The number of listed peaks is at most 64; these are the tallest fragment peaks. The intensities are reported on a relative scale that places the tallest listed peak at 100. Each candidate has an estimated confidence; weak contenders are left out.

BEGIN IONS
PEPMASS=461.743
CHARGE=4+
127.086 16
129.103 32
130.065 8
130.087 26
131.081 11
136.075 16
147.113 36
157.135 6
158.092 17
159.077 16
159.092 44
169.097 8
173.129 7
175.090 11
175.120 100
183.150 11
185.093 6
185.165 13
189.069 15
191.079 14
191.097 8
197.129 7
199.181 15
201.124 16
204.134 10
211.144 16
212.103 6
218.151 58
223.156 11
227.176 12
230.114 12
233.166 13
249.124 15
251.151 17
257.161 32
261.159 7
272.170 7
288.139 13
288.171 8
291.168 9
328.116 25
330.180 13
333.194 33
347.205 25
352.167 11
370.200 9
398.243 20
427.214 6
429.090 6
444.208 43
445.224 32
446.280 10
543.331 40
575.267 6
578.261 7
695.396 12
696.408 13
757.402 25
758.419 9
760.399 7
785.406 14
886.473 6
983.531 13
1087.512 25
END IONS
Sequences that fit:
#1 TGAMIHLHPDDLPLWK | 0.99
PTMs: none | Share of listed intensity explained: 28% | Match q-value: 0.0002 | From protein: Polyketide biosynthesis zinc-dependent hydrolase BaeB (baeB, A0ABY3Z6X9) | Location: 80-95 | Protein's organism: Streptomyces rimosus | Precursor neutral mass: 1842.943 Da | Residues whose order the peaks leave open: T1-G2, M4-H8, D10-L12
Marked peaks: 147.113 [y1]; 333.194 [y2]; 446.280 [y3]; 543.331 [y4]; 272.170 [y4^2]; 886.473 [y7]; 983.531 [y8]; 159.077 [b2]; 230.114 [b3]; 129.103 [y1-H2O]; 130.087 [y1-NH3]; 212.103 [b3-H2O]; 131.081 [a2]; 328.116 [internal PDD]; 159.092 [imm(W)]

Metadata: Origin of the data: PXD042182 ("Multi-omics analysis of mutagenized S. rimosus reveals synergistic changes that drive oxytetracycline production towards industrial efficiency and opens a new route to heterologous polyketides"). In terms of species, the sample is from Streptomyces rimosus subsp. rimosus. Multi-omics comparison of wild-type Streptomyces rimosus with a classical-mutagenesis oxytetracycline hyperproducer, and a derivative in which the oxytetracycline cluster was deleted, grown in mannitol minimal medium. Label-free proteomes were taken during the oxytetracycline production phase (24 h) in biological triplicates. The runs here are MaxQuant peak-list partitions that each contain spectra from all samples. Protease used: trypsin. Spectra were acquired on Q Exactive HF. Processing: isotope clusters collapsed and converted to charge 1; other peaks left as measured.